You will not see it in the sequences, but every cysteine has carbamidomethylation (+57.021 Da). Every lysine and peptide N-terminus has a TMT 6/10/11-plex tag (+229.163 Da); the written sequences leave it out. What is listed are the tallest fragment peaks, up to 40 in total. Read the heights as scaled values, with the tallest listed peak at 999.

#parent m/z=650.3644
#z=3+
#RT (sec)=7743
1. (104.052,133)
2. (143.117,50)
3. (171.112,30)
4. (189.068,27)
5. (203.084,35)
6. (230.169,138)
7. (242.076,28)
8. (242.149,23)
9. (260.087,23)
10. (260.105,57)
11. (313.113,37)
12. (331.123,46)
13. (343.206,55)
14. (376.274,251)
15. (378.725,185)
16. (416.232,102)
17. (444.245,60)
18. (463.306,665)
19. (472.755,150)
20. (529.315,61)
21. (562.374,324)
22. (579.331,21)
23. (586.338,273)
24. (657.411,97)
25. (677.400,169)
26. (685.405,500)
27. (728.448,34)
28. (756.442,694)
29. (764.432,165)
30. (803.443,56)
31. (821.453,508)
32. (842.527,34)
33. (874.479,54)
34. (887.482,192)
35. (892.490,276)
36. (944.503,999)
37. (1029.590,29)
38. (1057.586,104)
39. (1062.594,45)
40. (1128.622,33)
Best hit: ADIGVAMGIAGSDVSK
Estimated probability: 0.99
Could also be: none
Modified residues: only the fixed ones | Formula: C78[13C]8H147N19[15N]2O27S | Theoretical neutral mass: 1948.0705 Da | Error: +0.4 ppm | Bonds covered: 14 of 15 | Precursor neutral mass: 1948.071 Da
Ions assigned:
m/z 104.052: Imm-M
m/z 143.117: int IG-CO
m/z 171.112: int IG
m/z 189.068: int MG
m/z 203.084: int AM
m/z 230.169: tag ion
m/z 242.076: int GSD-H2O
m/z 242.149: int GIA
m/z 260.087: int GSD
m/z 260.105: int AMG
m/z 331.123: int AGSD
m/z 376.274: y1
m/z 416.232: b2
m/z 463.306: y2
m/z 529.315: b3
m/z 562.374: y3
m/z 586.338: b4
m/z 657.411: a5
m/z 677.400: y4
m/z 685.405: b5
m/z 728.448: a6
m/z 756.442: b6
m/z 764.432: y5
m/z 803.443: y6-H2O
m/z 821.453: y6
m/z 874.479: y7-H2O
m/z 887.482: b7
m/z 892.490: y7
m/z 944.503: b8
m/z 1029.590: a9
m/z 1057.586: b9
m/z 1062.594: y9
m/z 1128.622: b10

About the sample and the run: Sample from Felis catus. The sample: material: kidney cortex. The proteins had been digested by trypsin. Spectra from Orbitrap Fusion Lumos.